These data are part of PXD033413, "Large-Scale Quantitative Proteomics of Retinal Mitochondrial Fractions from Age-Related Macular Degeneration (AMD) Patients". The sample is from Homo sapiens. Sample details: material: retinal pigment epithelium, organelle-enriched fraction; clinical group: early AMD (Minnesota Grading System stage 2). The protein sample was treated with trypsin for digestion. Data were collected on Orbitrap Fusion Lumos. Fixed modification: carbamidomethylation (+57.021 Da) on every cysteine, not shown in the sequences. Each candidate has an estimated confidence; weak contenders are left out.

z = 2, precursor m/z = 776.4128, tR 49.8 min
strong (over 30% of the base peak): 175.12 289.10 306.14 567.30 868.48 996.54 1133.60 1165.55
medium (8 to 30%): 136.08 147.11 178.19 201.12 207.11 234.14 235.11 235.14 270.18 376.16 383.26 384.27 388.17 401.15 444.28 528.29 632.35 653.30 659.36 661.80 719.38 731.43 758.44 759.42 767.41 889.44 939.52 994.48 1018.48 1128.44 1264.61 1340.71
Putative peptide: SFALHGAHVILACR (0.99)
Modifications: only the fixed ones | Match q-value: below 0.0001 | Source protein: WW domain-containing oxidoreductase (WWOX, Q9NZC7) | Protein positions: 143-156 | Organism: Homo sapiens | Neutral mass: 1550.811 Da | Stretches of unproven order: S1-F2, I10-C13
Peaks accounted for:
175.12	y1
632.35	y5
731.43	y6
868.48	y7
939.52	y8
996.54	y9
1133.60	y10
567.30	y10 2+
659.36	y12 2+
235.11	b2
306.14	b3
207.11	a2
767.41	prec-H2O 2+
Probable second peptide in the scan: CQVFEETQIGGER/2 at m/z 776.85, with b2 289.10, b3 388.17, y8 889.44, y9 1018.48, y10 1165.55, y11 1264.61